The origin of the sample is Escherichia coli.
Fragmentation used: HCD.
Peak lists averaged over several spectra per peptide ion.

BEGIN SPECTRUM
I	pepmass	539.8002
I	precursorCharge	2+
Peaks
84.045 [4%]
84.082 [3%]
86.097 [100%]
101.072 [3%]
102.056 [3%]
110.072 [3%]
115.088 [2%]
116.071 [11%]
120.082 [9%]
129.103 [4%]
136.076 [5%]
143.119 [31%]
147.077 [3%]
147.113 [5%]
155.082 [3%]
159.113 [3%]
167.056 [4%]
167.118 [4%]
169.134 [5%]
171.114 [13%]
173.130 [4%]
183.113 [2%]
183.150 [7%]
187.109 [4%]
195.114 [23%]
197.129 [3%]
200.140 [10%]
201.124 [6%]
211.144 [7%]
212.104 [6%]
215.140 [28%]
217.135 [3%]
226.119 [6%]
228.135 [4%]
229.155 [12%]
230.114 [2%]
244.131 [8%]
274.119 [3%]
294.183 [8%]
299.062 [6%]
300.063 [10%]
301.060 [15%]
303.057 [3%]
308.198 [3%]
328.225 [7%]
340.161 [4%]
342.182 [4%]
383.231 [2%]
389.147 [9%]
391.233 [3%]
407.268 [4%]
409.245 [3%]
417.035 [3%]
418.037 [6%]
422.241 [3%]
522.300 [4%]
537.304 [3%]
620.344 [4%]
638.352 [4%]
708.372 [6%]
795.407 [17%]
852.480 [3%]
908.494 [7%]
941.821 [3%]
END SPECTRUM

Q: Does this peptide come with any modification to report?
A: The answer is no.

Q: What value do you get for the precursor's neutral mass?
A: The expression (m/z − 1.00728) × 2 evaluates to 1077.586 Da.

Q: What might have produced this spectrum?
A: GLISWDLFK [confident, 99%]

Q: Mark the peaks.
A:
imm(K-17): 84.082
imm(L/I): 86.097
imm(F): 120.082
y(1)-18: 129.103
a(2): 143.119
y(1): 147.113
b(2): 171.114
int. IS-28: 173.130
int. IS-18: 183.113
int. IS: 201.124
int. SW: 274.119
y(2): 294.183
int. SWD: 389.147
y(3): 407.268
y(4): 522.300
y(5): 708.372
y(6): 795.407
y(7): 908.494

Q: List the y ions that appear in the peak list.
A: y1, y2, y3, y4, y5, y6 and y7.

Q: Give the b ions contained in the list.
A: b2.

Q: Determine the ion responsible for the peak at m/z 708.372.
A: The peak at m/z 708.372 is y(5): the last 5 residues (WDLFK), charge 1+.